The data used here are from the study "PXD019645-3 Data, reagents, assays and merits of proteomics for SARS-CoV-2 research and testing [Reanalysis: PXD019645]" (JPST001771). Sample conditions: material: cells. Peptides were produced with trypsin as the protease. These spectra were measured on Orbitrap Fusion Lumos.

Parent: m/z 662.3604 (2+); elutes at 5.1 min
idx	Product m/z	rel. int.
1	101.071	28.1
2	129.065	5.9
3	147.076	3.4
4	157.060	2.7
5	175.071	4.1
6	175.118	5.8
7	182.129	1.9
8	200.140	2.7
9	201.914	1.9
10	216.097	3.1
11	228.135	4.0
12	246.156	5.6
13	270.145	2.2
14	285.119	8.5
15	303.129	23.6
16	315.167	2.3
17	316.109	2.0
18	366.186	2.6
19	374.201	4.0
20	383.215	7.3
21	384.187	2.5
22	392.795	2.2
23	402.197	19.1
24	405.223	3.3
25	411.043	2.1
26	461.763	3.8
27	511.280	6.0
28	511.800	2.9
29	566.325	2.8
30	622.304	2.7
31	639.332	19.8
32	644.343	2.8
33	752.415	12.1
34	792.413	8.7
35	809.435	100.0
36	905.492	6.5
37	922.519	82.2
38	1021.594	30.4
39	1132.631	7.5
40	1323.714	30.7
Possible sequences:
- SSQVLGLQQHAR: confident
Molecular formula: C55H94N20O18
Precursor error: +0.6 ppm
Intensity explained: 91%
Bond coverage: 9 of 11
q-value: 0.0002
Labelled peaks:
ion	m/z
y1	175.118
y2	246.156
y3	383.215
y5	639.332
y6	752.415
y7	809.435
y7²⁺	405.223
y8	922.519
y8²⁺	461.763
y9	1021.594
b2	175.071
b3	303.129
b4	402.197
y3-NH3	366.186
y5-NH3	622.304
y7-NH3	792.413
y8-NH3	905.492
b2-H2O	157.060
b3-H2O	285.119
b4-H2O	384.187
a2	147.076
a4	374.201
precursor	1323.714
int. QV-CO	200.140
int. SQ	216.097
int. QV	228.135
int. SQV	315.167
Imm-Q	101.071